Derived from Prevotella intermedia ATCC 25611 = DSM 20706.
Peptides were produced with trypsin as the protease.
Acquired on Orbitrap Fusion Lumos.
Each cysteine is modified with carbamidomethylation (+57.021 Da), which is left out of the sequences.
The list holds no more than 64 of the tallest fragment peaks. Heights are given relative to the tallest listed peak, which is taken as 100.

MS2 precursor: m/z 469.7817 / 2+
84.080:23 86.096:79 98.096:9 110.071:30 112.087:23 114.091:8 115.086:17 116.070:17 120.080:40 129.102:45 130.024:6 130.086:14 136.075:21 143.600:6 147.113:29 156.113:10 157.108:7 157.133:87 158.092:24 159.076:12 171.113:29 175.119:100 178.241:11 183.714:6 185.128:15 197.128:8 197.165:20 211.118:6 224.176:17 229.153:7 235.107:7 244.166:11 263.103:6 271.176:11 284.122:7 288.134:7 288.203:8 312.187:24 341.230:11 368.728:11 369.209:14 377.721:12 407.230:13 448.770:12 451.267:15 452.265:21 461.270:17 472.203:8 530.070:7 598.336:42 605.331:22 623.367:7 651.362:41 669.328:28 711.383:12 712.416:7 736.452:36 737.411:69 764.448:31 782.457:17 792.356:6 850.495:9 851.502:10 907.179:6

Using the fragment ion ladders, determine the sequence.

The precursor at m/z 469.7817 with charge 2+ has a neutral mass of 937.549 Da.

y series, C-terminal end first, starting from the mass of water plus a proton (19.018):
y1 175.119: +156.101 = R
y2 288.203: +113.084 = L/I
y3 451.267: +163.064 = Y
y4 598.336: +147.069 = F
Interval from the last y ion to the full peptide (MH+): 340.22 = a gap of unknown composition

b ladder from the N-terminus, baseline proton = 1.007:
b2 185.128: +184.121 = maybe A + L/I; order not shown
b3 341.230: +156.102 = R
b5 651.362: +310.132 = maybe F + Y; order not shown
b6 764.448: +113.086 = L/I
From the last b ion to the whole peptide (MH+, less water): 156.10 = R

What the steps support is [184.121 Da]RFYLR; they leave the rest open. L = Leu or Ile.

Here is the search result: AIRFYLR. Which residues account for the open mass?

AI accounts for the 184.121 gap (calc. 184.121).
The peptide's calculated mass is 937.550 Da.

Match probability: 99%
Explained peaks:
86.10: imm(L/I)
112.09: imm(R-NH3)
120.08: imm(F)
136.08: imm(Y)
157.11: y1-H2O
157.13: a2
158.09: y1-NH3
175.12: y1
185.13: b2
271.18: y2-NH3
288.20: y2
341.23: b3
369.21: y5-NH3++
377.72: y5++
451.27: y3
461.27: parent-NH3++
598.34: y4
623.37: a5
651.36: b5
736.45: a6
737.41: y5-NH3
764.45: b6
850.50: y6-NH3